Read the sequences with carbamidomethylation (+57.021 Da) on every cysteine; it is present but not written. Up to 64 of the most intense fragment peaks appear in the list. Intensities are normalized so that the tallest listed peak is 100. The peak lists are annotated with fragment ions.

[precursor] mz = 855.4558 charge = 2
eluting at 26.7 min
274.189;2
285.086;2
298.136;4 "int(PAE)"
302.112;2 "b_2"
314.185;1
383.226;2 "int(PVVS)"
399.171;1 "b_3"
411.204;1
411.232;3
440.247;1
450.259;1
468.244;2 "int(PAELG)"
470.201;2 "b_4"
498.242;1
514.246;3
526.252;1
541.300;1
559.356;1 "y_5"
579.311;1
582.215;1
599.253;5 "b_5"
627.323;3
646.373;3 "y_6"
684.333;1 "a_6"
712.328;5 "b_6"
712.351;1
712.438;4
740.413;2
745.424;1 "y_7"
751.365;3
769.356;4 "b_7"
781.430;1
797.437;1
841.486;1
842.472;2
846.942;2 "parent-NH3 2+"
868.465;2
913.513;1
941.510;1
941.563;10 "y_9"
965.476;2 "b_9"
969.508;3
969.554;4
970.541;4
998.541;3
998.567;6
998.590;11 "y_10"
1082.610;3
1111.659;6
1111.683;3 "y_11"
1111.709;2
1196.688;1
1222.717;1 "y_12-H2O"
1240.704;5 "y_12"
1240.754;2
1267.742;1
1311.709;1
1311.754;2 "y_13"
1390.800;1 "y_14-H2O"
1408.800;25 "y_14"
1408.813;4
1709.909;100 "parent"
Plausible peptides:
* WDPAELGPVVSDLLAK: high
Elemental formula: C79H124N18O24
Monoisotopic mass: 1708.9036 Da
Precursor mass error: -3.8 ppm
Share of listed intensity explained: 70%
Bond coverage: 9 of 15
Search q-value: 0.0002
Residues whose order the peaks leave open: W1-D2, P8-V9, D12-K16
Likely also present: DDVLAILGAQPLIDVR/2 at m/z 854.48, with y_2 274.189, b_5 514.246, y_6 712.438, b_7 740.413, b_8 797.437, b_9 868.465

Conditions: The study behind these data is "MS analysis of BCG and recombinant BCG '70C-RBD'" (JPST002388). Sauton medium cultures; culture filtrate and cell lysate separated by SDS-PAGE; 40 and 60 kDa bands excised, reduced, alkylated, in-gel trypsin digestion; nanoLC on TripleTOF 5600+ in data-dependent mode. Sample conditions: organism: Mycobacterium bovis BCG; medium: Sauton medium; extract: SDS-PAGE gel band, in-gel trypsin digest. Digested with trypsin. Instrument for these spectra: TripleTOF 5600.